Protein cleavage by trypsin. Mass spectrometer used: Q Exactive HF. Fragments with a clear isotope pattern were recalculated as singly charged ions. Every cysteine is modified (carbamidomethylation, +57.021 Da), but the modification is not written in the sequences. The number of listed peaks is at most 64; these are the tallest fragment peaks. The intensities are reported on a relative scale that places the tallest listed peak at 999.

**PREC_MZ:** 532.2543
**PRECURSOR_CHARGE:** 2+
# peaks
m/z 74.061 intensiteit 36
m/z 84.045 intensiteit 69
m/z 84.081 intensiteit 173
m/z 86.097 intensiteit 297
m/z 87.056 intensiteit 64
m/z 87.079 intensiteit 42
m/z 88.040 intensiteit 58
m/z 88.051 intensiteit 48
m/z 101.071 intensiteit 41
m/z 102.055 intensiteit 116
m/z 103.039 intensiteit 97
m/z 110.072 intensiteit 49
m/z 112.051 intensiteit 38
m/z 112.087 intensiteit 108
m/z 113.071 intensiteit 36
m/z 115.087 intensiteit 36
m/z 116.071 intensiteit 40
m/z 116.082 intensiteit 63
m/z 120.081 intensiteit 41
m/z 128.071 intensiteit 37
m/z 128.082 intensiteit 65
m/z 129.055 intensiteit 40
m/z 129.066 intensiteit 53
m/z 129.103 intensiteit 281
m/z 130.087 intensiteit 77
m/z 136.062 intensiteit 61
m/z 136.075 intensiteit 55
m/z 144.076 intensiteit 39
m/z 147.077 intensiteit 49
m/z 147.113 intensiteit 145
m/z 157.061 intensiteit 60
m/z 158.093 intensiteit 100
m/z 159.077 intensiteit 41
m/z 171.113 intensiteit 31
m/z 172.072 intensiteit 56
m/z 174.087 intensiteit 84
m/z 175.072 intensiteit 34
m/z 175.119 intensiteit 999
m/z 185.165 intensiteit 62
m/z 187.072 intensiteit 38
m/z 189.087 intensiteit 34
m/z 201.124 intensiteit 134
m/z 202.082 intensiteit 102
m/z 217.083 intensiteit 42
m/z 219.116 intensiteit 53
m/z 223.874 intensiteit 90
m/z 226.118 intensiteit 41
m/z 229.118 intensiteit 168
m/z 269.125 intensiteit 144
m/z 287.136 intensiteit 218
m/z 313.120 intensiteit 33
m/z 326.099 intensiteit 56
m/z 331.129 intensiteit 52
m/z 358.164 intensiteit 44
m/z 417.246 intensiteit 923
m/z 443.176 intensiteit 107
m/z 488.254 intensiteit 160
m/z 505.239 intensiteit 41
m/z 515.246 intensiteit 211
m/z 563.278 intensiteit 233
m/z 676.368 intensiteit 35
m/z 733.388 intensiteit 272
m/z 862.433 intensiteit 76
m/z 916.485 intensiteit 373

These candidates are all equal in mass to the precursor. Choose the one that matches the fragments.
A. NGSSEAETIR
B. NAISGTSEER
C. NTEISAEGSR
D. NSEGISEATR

Answer: D
The counts of b and y ions that match are 2 for A, 1 for B, 1 for C and 7 for D.

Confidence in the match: firm, 99%
Peak annotations:
74.061 imm(T)
84.045 imm(E-H2O)
86.097 imm(L/I)
87.056 a1
102.055 imm(E)
112.087 imm(R-NH3)
158.093 y1-NH3
174.087 a2
175.119 y1
202.082 b2
313.120 b3-H2O
331.129 b3
563.278 y5
676.368 y6
733.388 y7
862.433 y8